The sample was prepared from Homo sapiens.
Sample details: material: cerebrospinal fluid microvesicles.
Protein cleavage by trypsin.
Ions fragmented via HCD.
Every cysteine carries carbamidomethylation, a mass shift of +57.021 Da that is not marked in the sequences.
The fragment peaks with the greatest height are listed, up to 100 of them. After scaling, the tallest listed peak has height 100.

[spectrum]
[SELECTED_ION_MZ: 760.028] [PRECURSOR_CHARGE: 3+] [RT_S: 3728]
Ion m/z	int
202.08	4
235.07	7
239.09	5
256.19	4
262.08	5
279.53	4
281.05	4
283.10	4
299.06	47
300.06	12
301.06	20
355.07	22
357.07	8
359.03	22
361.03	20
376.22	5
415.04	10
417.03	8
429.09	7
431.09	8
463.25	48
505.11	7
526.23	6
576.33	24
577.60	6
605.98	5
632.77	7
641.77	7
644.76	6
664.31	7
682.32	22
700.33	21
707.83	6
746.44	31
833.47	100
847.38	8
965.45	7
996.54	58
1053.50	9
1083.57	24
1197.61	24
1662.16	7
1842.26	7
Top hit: EGNKDGVFSM[Oxidation]NSYSGLISTQK (probable, 90%)
Formula: C96H152N26O36S
Theoretical neutral mass: 2277.0583 Da
Bond coverage: 9 of 20
Source protein: Protocadherin Fat 2 (FAT2, Q9NYQ8)
Protein's organism: Homo sapiens
Precursor neutral mass: 2277.062 Da
Peaks accounted for:
- 202.08: NS internal
- 235.07: SM[Oxidation] internal
- 262.08: M[Oxidation]N internal
- 283.10: b3-H2O
- 376.22: y3
- 463.25: y4
- 526.23: b5-H2O
- 576.33: y5
- 632.77: b12-H2O 2+
- 641.77: b12 2+
- 664.31: y12-NH3 2+
- 682.32: b7-H2O
- 700.33: b7
- 707.83: y13-NH3 2+
- 746.44: y7
- 833.47: y8
- 996.54: y9
- 1083.57: y10
- 1197.61: y11